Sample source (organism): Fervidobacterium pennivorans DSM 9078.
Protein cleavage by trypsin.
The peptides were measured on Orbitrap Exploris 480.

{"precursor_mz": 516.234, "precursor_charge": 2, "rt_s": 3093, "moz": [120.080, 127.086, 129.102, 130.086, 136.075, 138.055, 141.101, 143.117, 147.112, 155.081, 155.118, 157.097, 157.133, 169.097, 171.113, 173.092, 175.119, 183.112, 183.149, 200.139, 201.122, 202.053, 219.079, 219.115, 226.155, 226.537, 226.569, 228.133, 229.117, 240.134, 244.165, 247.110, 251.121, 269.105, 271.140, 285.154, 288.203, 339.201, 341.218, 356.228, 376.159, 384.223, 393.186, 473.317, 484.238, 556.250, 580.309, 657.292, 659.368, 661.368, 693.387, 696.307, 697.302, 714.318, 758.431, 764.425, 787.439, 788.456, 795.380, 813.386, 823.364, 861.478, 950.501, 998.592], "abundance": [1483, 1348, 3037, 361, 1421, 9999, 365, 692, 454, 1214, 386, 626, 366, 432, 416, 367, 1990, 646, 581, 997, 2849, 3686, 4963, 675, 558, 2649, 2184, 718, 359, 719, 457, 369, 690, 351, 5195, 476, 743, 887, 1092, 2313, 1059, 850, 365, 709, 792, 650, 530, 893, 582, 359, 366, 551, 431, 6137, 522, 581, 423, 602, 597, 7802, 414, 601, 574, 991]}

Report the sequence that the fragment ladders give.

The precursor is at m/z 516.234, its charge is 2+, and its neutral mass is 1030.453 Da.

Reading the y ions from the C-terminus, with water plus a proton (19.018) as the start:
y1 175.119: +156.101 = R
y? 393.186: +218.067 = possibly A + M(+15.99), or M + S (order not shown)
y? 556.250: +163.064 = Y
y? 657.292: +101.042 = T
y? 714.318: +57.026 = G
y? 813.386: +99.068 = V
Step from the final y ion to the whole peptide (MH+): 218.07 = possibly A + M(+15.99), or M + S (order not shown)

That gives <218.07>VGTY<218.067>R; these steps do not settle the rest.

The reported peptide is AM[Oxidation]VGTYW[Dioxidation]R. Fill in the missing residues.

218.07: AM[Oxidation], 218.073 by calculation
218.067: W[Dioxidation], 218.069 by calculation
Total: 1030.454 Da calculated, 1030.453 Da from the precursor.

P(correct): 90%
Peak identities:
* 136.075 = Imm-Y
* 155.081 = b2-CH4SO
* 175.119 = y1
* 219.079 = b2
* 376.159 = y2-NH3
* 393.186 = y2
* 556.250 = y3
* 657.292 = y4
* 696.307 = y5-H2O
* 714.318 = y5
* 795.380 = y6-H2O
* 813.386 = y6